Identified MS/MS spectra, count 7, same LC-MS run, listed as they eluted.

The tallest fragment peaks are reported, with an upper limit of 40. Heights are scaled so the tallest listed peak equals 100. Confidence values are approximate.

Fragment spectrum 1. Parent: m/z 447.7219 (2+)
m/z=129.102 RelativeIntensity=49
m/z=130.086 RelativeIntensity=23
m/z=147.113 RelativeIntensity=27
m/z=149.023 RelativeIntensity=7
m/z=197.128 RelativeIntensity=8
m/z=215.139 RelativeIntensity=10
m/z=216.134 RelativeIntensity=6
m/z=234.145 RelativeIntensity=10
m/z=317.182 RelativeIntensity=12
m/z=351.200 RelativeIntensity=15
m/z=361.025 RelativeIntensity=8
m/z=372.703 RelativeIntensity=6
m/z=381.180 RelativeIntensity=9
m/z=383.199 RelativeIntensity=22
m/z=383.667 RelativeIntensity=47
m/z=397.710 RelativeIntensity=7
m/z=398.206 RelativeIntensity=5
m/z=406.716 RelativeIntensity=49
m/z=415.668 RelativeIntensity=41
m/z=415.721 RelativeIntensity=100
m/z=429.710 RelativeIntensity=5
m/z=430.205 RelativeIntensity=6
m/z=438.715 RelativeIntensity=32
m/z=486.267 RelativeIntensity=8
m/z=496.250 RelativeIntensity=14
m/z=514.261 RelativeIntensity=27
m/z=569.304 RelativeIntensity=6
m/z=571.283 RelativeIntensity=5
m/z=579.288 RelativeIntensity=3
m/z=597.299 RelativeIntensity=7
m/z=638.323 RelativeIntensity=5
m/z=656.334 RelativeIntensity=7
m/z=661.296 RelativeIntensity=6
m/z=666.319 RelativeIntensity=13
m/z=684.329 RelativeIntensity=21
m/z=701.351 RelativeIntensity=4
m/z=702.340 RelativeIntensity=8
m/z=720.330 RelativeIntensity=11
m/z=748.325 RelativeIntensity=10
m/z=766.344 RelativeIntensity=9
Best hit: ELRDM(ox)SK
ID confidence: 0.99
Modified residues: oxidation on M5 | Calculated mass: 893.4277 Da | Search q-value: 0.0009 | Protein: Epsilon-sarcoglycan (SGCE, O43556) | Protein positions: 370-376 | Measured neutral mass: 893.429 Da | Order not shown by the fragments: L2-D4
Identified fragments: 147.113 = y1, 234.145 = y2, 381.180 = y3, 383.199 = y6^2+, 514.261 = b4, 661.296 = b5, 748.325 = b6, 129.102 = y1-H2O, 130.086 = y1-NH3, 216.134 = y2-H2O, 317.182 = y3-CH4SO, 351.200 = y6-CH4SO^2+, 496.250 = b4-H2O, 597.299 = b5-CH4SO, 684.329 = b6-CH4SO, 215.139 = a2, 486.267 = a4, 720.330 = a6, 415.721 = precursor-CH4SO^2+, 438.715 = precursor-H2O^2+

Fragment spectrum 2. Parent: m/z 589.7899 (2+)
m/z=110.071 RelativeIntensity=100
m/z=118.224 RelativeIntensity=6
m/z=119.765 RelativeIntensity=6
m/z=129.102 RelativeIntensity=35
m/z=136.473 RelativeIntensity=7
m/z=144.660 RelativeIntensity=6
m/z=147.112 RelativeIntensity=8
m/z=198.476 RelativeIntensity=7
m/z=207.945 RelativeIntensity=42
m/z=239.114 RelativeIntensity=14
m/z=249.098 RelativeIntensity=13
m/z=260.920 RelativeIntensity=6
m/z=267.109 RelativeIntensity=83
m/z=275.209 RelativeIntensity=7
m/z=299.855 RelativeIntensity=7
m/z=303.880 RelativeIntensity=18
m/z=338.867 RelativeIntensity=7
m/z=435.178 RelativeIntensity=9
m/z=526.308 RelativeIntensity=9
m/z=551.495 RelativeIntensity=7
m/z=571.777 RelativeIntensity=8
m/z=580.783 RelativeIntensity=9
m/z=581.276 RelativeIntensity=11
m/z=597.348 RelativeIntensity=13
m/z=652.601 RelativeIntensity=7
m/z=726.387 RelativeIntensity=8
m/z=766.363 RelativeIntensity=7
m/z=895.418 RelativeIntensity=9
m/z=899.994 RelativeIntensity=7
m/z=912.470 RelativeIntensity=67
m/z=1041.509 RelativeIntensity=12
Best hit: HEWEAHNKK
ID confidence: 0.99
Modified residues: none | Calculated mass: 1177.5629 Da | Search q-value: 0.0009 | Protein: Spectrin beta chain, non-erythrocytic 1 (SPTBN1, Q01082) | Protein positions: 2208-2216 | Measured neutral mass: 1177.565 Da | Order not shown by the fragments: H6-N7
Identified fragments: 147.112 = y1, 275.209 = y2, 526.308 = y4, 597.348 = y5, 726.387 = y6, 912.470 = y7, 1041.509 = y8, 267.109 = b2, 129.102 = y1-H2O, 249.098 = b2-H2O, 435.178 = b3-H2O, 239.114 = a2, 580.783 = precursor-H2O^2+, 581.276 = precursor-NH3^2+, 110.071 = Imm-H

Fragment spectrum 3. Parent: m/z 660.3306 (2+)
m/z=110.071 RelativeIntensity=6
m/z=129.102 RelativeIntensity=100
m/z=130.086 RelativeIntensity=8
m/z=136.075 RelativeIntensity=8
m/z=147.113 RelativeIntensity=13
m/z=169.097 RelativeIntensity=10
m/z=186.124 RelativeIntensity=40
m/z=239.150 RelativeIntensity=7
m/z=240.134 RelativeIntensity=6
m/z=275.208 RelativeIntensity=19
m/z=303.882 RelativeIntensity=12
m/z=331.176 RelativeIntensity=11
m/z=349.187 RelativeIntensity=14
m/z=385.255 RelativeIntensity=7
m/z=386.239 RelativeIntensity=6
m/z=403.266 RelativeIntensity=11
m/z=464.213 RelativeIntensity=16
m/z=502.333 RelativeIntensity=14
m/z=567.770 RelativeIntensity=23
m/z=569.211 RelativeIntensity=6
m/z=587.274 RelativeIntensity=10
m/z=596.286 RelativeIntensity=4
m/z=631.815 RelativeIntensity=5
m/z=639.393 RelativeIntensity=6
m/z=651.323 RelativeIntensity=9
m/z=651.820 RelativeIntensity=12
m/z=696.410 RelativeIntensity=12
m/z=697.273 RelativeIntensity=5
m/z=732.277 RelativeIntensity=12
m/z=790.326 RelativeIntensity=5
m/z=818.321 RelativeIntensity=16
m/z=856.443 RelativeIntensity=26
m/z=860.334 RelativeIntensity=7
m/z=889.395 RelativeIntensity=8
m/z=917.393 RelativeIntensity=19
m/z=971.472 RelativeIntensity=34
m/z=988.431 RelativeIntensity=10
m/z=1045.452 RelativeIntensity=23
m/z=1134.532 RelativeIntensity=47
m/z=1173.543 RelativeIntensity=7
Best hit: GKYDC(cam)GHVQKK
ID confidence: 0.99
Modified residues: carbamidomethylation on C5 | Calculated mass: 1318.6452 Da | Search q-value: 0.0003 | Protein: Small ribosomal subunit protein uS12m (MRPS12, O15235) | Protein positions: 128-138 | Measured neutral mass: 1318.647 Da | Order not shown by the fragments: none
Identified fragments: 147.113 = y1, 275.208 = y2, 403.266 = y3, 502.333 = y4, 639.393 = y5, 696.410 = y6, 856.443 = y7, 971.472 = y8, 1134.532 = y9, 567.770 = y9^2+, 631.815 = y10^2+, 186.124 = b2, 349.187 = b3, 464.213 = b4, 818.321 = b7, 917.393 = b8, 1045.452 = b9, 1173.543 = b10, 587.274 = b10^2+, 129.102 = y1-H2O, 130.086 = y1-NH3, 385.255 = y3-H2O, 386.239 = y3-NH3, 169.097 = b2-NH3, 331.176 = b3-H2O, 790.326 = a7, 889.395 = a8, 651.323 = precursor-H2O^2+, 651.820 = precursor-NH3^2+, 110.071 = Imm-H, 136.075 = Imm-Y

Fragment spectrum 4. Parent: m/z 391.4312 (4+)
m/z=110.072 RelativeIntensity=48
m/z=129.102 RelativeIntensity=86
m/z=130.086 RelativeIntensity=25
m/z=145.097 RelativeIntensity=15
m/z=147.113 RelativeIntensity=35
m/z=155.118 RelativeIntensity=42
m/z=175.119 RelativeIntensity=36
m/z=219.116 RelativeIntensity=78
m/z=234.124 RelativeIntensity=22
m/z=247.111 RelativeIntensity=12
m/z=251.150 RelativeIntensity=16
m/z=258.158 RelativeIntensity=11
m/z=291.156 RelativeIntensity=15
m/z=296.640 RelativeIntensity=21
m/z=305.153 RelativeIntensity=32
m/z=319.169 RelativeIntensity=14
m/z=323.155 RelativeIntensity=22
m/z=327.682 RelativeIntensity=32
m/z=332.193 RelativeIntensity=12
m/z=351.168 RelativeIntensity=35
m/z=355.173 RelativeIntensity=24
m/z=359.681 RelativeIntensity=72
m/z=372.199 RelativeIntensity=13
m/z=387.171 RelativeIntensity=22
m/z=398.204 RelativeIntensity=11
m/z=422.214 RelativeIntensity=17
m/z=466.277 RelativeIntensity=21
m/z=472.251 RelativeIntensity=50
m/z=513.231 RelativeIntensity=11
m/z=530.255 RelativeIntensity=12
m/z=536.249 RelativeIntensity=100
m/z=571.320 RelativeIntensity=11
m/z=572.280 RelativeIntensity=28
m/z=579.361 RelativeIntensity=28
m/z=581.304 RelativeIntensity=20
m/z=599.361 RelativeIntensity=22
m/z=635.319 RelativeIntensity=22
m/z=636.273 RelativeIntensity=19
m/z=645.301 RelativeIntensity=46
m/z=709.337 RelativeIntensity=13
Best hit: KTANDM(ox)IHAENM(ox)R
ID confidence: 0.90
Modified residues: oxidation on M6 and oxidation on M12 | Calculated mass: 1561.6977 Da | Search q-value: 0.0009 | Protein: Moesin (MSN, P26038) | Protein positions: 538-550 | Measured neutral mass: 1561.696 Da | Order not shown by the fragments: K1-D5, M6-I7, A9-M12
Identified fragments: 175.119 = y1, 636.273 = y5, 387.171 = y6^2+, 530.255 = b5, 258.158 = y2-CH4SO, 372.199 = y3-CH4SO, 572.280 = y5-CH4SO, 709.337 = y6-CH4SO, 355.173 = y6-CH4SO^2+, 398.204 = b4-NH3, 513.231 = b5-NH3, 110.072 = Imm-H

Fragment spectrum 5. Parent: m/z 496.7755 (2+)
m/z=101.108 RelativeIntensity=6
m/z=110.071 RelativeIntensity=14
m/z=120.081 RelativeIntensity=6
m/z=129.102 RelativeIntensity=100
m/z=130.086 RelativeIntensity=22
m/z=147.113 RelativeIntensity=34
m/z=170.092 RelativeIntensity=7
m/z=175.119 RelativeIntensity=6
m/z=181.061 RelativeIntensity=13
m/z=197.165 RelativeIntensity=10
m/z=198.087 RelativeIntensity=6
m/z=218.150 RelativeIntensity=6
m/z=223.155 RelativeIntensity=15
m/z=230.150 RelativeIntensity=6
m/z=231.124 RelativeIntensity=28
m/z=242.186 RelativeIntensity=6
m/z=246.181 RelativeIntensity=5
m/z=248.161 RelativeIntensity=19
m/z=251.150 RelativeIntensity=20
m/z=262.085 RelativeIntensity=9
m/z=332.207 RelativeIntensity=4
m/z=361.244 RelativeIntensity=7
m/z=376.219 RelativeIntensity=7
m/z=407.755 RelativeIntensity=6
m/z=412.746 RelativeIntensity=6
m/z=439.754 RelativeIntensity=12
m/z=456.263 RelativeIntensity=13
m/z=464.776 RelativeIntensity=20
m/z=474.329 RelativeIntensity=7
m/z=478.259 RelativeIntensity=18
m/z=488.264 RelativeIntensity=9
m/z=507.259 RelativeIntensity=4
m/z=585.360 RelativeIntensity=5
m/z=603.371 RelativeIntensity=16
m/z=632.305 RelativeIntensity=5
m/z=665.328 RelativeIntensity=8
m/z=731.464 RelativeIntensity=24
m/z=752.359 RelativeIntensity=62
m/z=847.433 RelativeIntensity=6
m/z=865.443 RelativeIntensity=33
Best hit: NM(ox)KEILTK
ID confidence: 0.99
Modified residues: oxidation on M2 | Calculated mass: 991.5372 Da | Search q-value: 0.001 | Protein: Leucine zipper transcription factor-like protein 1 (LZTFL1, Q9NQ48) | Protein positions: 273-280 | Measured neutral mass: 991.536 Da | Order not shown by the fragments: none
Identified fragments: 147.113 = y1, 248.161 = y2, 361.244 = y3, 474.329 = y4, 603.371 = y5, 731.464 = y6, 439.754 = y7^2+, 262.085 = b2, 632.305 = b5, 129.102 = y1-H2O, 130.086 = y1-NH3, 230.150 = y2-H2O, 585.360 = y5-H2O, 407.755 = y7-CH4SO^2+, 198.087 = b2-CH4SO, 464.776 = precursor-CH4SO^2+, 488.264 = precursor-NH3^2+, 101.108 = Imm-K

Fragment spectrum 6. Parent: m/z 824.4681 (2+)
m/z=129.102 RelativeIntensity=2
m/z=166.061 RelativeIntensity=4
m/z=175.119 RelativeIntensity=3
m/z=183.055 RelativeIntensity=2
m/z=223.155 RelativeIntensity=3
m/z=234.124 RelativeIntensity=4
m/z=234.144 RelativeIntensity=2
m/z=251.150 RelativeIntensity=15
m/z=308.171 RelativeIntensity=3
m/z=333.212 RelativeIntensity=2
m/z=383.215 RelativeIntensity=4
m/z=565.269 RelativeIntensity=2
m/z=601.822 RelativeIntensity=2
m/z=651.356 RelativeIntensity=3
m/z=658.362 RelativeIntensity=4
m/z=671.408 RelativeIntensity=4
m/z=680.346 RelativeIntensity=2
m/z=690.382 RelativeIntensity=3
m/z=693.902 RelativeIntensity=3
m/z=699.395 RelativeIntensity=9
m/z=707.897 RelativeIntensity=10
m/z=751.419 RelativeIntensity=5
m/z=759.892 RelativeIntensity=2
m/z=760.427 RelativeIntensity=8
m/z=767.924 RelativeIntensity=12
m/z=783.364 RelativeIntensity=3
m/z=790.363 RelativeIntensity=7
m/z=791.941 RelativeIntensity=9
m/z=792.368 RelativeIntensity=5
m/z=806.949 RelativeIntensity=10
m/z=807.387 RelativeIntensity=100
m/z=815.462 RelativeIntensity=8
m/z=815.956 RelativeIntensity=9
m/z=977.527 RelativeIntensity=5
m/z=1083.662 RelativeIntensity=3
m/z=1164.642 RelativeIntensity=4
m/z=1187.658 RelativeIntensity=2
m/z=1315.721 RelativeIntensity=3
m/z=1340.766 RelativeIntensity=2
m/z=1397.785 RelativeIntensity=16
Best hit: LHGGAEQRKPLQVSK
ID confidence: 0.99
Modified residues: none | Calculated mass: 1646.9216 Da | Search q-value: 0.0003 | Protein: Synaptopodin 2-like protein (SYNPO2L, Q9H987) | Protein positions: 21-35 | Measured neutral mass: 1646.922 Da | Order not shown by the fragments: G4-E6, Q7-K9, P10-L11
Identified fragments: 234.144 = y2, 333.212 = y3, 671.408 = y6, 1083.662 = y9, 1340.766 = y12, 1397.785 = y13, 699.395 = y13^2+, 767.924 = y14^2+, 251.150 = b2, 308.171 = b3, 565.269 = b6, 977.527 = b9, 1187.658 = b11, 1315.721 = b12, 658.362 = b12^2+, 707.897 = b13^2+, 751.419 = b14^2+, 129.102 = y1-H2O, 223.155 = a2, 815.462 = precursor-H2O^2+, 815.956 = precursor-NH3^2+

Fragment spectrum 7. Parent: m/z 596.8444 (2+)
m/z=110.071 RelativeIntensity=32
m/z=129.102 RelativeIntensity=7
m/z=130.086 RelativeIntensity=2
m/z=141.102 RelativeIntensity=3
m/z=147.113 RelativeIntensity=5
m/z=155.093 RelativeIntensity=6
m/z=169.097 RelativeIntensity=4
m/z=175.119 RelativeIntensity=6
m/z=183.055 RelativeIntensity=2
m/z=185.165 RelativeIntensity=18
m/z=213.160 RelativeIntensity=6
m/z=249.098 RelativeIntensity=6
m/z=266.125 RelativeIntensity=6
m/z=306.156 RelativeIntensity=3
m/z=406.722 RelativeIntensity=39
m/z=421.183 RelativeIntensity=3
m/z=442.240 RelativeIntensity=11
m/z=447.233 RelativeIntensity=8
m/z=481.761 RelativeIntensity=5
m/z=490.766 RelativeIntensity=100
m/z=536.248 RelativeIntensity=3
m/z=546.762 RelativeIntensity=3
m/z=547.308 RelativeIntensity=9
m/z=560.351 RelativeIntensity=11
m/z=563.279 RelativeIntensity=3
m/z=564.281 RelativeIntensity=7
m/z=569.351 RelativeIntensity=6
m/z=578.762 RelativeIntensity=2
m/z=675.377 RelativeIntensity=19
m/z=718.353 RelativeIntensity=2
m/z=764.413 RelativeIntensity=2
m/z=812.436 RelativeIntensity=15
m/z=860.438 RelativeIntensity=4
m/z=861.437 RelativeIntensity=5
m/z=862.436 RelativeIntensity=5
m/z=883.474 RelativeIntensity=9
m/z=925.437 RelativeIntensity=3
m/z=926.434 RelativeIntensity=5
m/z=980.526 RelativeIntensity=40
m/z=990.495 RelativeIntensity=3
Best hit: VLPAHDASKVR
ID confidence: 0.99
Modified residues: none | Calculated mass: 1191.6724 Da | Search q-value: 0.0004 | Protein: Filamin-C (FLNC, Q14315) | Protein positions: 1533-1543 | Measured neutral mass: 1191.674 Da | Order not shown by the fragments: A7-V10
Identified fragments: 175.119 = y1, 560.351 = y5, 675.377 = y6, 812.436 = y7, 406.722 = y7^2+, 883.474 = y8, 442.240 = y8^2+, 980.526 = y9, 490.766 = y9^2+, 547.308 = y10^2+, 213.160 = b2, 481.761 = y9-H2O^2+, 185.165 = a2, 141.102 = PA-CO internal, 169.097 = PA internal, 306.156 = PAH internal, 421.183 = PAHD internal, 110.071 = Imm-H

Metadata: The analysed material came from Homo sapiens. The sample: material: right atrium biopsy; clinical group: mitral valve regurgitation; fraction: 10. The protein sample was treated with trypsin for digestion. The mass spectrometer used was Q Exactive, with HCD as the fragmentation method.